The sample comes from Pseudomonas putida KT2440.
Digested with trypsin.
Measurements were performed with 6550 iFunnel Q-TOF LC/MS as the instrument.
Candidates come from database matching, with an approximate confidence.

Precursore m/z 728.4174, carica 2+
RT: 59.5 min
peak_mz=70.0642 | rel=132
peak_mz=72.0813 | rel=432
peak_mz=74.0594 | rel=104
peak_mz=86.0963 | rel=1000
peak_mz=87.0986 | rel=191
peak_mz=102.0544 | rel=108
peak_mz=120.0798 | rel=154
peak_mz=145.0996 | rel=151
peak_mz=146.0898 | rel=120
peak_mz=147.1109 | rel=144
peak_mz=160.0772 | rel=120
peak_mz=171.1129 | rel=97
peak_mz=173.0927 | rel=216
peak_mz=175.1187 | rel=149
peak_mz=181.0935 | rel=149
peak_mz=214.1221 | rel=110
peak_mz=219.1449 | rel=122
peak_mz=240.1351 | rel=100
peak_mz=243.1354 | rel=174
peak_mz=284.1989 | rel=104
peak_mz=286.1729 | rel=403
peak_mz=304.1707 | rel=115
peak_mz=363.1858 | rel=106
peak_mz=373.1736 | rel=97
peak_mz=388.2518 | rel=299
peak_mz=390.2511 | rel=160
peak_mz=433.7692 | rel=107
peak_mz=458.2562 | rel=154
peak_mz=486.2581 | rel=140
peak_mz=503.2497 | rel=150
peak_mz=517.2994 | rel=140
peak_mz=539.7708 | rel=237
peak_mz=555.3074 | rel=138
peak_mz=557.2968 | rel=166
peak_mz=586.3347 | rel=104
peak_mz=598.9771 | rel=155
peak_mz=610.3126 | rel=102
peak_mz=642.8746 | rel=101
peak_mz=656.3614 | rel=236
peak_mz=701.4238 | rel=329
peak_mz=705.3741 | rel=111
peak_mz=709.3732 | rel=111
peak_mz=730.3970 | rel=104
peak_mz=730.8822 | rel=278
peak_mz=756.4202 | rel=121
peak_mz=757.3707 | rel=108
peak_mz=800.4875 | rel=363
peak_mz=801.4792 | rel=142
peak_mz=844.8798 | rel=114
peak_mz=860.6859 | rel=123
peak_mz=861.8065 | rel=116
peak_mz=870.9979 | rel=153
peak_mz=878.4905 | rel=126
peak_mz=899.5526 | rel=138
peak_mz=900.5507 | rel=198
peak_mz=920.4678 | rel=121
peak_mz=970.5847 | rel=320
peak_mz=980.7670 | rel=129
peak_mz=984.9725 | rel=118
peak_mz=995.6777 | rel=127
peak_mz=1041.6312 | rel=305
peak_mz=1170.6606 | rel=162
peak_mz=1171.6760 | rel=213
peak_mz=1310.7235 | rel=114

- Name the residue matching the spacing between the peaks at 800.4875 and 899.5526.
  Observed difference: 99.0651. Matching residue: valine (V). Residue mass: 99.0684.

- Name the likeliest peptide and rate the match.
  {"TAIEAAVVALEAAVK": 0.99}

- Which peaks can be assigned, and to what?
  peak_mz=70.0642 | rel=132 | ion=n/a
peak_mz=72.0813 | rel=432 | ion=imm. V
peak_mz=74.0594 | rel=104 | ion=a1
peak_mz=86.0963 | rel=1000 | ion=imm. L/I
peak_mz=87.0986 | rel=191 | ion=imm. L/I 13C
peak_mz=102.0544 | rel=108 | ion=imm. E
peak_mz=120.0798 | rel=154 | ion=n/a
peak_mz=145.0996 | rel=151 | ion=a2
peak_mz=146.0898 | rel=120 | ion=n/a
peak_mz=147.1109 | rel=144 | ion=y1
peak_mz=160.0772 | rel=120 | ion=n/a
peak_mz=171.1129 | rel=97 | ion=int(AV)
peak_mz=173.0927 | rel=216 | ion=b2
peak_mz=175.1187 | rel=149 | ion=n/a
peak_mz=181.0935 | rel=149 | ion=n/a
peak_mz=214.1221 | rel=110 | ion=n/a
peak_mz=219.1449 | rel=122 | ion=n/a
peak_mz=240.1351 | rel=100 | ion=n/a
peak_mz=243.1354 | rel=174 | ion=int(IE)
peak_mz=284.1989 | rel=104 | ion=int(VAL)
peak_mz=286.1729 | rel=403 | ion=b3
peak_mz=304.1707 | rel=115 | ion=n/a
peak_mz=363.1858 | rel=106 | ion=n/a
peak_mz=373.1736 | rel=97 | ion=n/a
peak_mz=388.2518 | rel=299 | ion=y4
peak_mz=390.2511 | rel=160 | ion=n/a
peak_mz=433.7692 | rel=107 | ion=n/a
peak_mz=458.2562 | rel=154 | ion=n/a
peak_mz=486.2581 | rel=140 | ion=b5
peak_mz=503.2497 | rel=150 | ion=n/a
peak_mz=517.2994 | rel=140 | ion=y5
peak_mz=539.7708 | rel=237 | ion=n/a
peak_mz=555.3074 | rel=138 | ion=n/a
peak_mz=557.2968 | rel=166 | ion=b6
peak_mz=586.3347 | rel=104 | ion=n/a
peak_mz=598.9771 | rel=155 | ion=n/a
peak_mz=610.3126 | rel=102 | ion=n/a
peak_mz=642.8746 | rel=101 | ion=n/a
peak_mz=656.3614 | rel=236 | ion=b7
peak_mz=701.4238 | rel=329 | ion=y7
peak_mz=705.3741 | rel=111 | ion=n/a
peak_mz=709.3732 | rel=111 | ion=n/a
peak_mz=730.3970 | rel=104 | ion=n/a
peak_mz=730.8822 | rel=278 | ion=n/a
peak_mz=756.4202 | rel=121 | ion=n/a
peak_mz=757.3707 | rel=108 | ion=n/a
peak_mz=800.4875 | rel=363 | ion=y8
peak_mz=801.4792 | rel=142 | ion=n/a
peak_mz=844.8798 | rel=114 | ion=n/a
peak_mz=860.6859 | rel=123 | ion=n/a
peak_mz=861.8065 | rel=116 | ion=n/a
peak_mz=870.9979 | rel=153 | ion=n/a
peak_mz=878.4905 | rel=126 | ion=n/a
peak_mz=899.5526 | rel=138 | ion=y9
peak_mz=900.5507 | rel=198 | ion=n/a
peak_mz=920.4678 | rel=121 | ion=n/a
peak_mz=970.5847 | rel=320 | ion=y10
peak_mz=980.7670 | rel=129 | ion=n/a
peak_mz=984.9725 | rel=118 | ion=n/a
peak_mz=995.6777 | rel=127 | ion=n/a
peak_mz=1041.6312 | rel=305 | ion=y11
peak_mz=1170.6606 | rel=162 | ion=y12
peak_mz=1171.6760 | rel=213 | ion=n/a
peak_mz=1310.7235 | rel=114 | ion=n/a

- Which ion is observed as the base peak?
  m/z 86.0963 represents imm. L/I, namely the immonium ion of leucine or isoleucine.

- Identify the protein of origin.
  Chaperone protein DnaK (dnaK, Q88DU2), residues 563 to 577.

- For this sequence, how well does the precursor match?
  We calculate m/z 728.4245, so the error is -9.7 ppm.